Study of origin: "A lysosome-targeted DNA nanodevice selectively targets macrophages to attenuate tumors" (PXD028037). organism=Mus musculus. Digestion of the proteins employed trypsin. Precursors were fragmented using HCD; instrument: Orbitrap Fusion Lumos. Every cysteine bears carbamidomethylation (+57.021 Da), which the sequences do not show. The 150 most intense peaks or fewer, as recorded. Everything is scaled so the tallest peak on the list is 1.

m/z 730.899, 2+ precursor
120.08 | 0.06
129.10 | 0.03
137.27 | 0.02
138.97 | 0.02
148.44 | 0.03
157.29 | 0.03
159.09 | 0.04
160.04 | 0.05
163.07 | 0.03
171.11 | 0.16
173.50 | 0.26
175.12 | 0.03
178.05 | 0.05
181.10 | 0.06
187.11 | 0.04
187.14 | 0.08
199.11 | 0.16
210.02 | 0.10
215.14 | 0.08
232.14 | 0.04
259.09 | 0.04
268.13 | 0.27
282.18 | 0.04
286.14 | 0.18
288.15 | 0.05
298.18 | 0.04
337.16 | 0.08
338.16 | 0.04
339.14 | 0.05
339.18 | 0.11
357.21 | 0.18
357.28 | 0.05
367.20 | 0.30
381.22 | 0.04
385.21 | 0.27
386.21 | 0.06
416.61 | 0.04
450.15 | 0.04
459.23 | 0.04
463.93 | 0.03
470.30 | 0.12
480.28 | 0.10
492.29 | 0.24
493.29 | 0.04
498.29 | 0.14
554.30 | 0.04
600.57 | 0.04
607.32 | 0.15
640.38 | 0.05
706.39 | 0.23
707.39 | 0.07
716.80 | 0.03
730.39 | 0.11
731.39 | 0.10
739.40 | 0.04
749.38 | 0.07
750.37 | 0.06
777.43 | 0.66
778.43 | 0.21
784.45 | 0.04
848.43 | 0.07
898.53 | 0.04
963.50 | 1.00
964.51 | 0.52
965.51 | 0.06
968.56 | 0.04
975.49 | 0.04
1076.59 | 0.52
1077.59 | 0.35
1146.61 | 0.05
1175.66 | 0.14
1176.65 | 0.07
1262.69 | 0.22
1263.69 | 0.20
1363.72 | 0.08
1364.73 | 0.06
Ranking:
* PTSVLWAVDLFGR | 99%
Modifications: none | Formula: C69H105N17O18 | Calculated monoisotopic mass: 1459.7823 Da | Bond coverage: 11 of 12 | Stretches of unproven order: L10-F11
Ion assignments:
F immonium	120.08
W immonium	159.09
a2	171.11
y1	175.12
b2-H2O	181.10
internal-SV	187.11
b2	199.11
y2	232.14
b3-H2O	268.13
b3	286.14
internal-TSV	288.15
a4	357.21
b4-H2O	367.20
b4	385.21
b4 isotope	386.21
a5	470.30
b5-H2O	480.28
y4	492.29
b5	498.29
y5	607.32
y6	706.39
y6 isotope	707.39
y7	777.43
y7 isotope	778.43
y8	963.50
y8 isotope	964.51
y8 2nd isotope	965.51
y9	1076.59
y9 isotope	1077.59
y10	1175.66
y10 isotope	1176.65
y11	1262.69
y11 isotope	1263.69
y12	1363.72
y12 isotope	1364.73